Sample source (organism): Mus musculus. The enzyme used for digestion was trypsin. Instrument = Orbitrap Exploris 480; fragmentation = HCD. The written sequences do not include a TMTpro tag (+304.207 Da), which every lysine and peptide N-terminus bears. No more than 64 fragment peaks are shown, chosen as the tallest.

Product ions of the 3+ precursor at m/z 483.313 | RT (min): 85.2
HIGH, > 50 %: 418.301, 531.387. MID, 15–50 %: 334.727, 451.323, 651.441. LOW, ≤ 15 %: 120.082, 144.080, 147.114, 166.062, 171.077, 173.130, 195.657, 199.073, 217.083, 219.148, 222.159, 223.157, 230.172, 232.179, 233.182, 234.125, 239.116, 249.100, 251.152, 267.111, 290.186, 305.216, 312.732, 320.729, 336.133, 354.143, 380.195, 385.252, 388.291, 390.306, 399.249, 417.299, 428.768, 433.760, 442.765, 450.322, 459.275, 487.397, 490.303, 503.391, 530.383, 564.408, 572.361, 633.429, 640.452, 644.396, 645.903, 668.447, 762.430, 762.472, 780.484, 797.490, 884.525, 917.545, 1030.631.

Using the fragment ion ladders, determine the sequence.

Precursor m/z 483.313, charge 3+, neutral mass 1446.917 Da.

y fragments, read from the C-terminus, starting with one water and one proton (19.018):
y1 451.323: +432.305 = K(+304.21)
y2 564.408: +113.085 = L/I
y3 651.441: +87.033 = S
y4 780.484: +129.043 = E
y5 917.545: +137.061 = H
y6 1030.631: +113.086 = L/I
Remaining mass between the last y ion and MH+: 417.29 = L/I with the terminal +304.21

b series from the N-terminal end, starting value H+ (1.007):
b1 418.301: +417.294 = L/I with the terminal +304.21
b2 531.387: +113.086 = L/I
b3 668.447: +137.060 = H
b4 797.490: +129.043 = E
b5 884.525: +87.035 = S
Remaining mass between the last b ion and MH+ - H2O: 545.39 = a mass that would fit K(+304.21) + L/I

Answer: the peptide is ILHESIK, with calculated mass 1446.906 Da. The masses do not tell L from I, so that choice is not read from the ladders.

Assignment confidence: 99%
Peak labels: b_2+ (531.387); b_1+ (418.301); y_1+ (451.323); y_3+ (651.441); b_3++ (334.727); y_4+ (780.484); y_2+ (564.408); b_4++ (399.249); b_5-H2O++ (433.760); whole tag (305.216); b_5++ (442.765); a_1+ (390.306); b_3+ (668.447); int. HE (267.111); y_4-H2O+ (762.472); a_3+ (640.452); int. LH (251.152); a_2+ (503.391); int. HE-CO (239.116); y_5++ (459.275); b_5+ (884.525); y_5+ (917.545); int. ES-H2O (199.073); b_4+ (797.490); int. HE-H2O (249.100); int. LH-CO (223.157); int. HES-H2O (336.133); y_3-H2O+ (633.429); int. LHE (380.195); int. HES (354.143); b_6-H2O++ (490.303); y_6+ (1030.631); int. ES (217.083)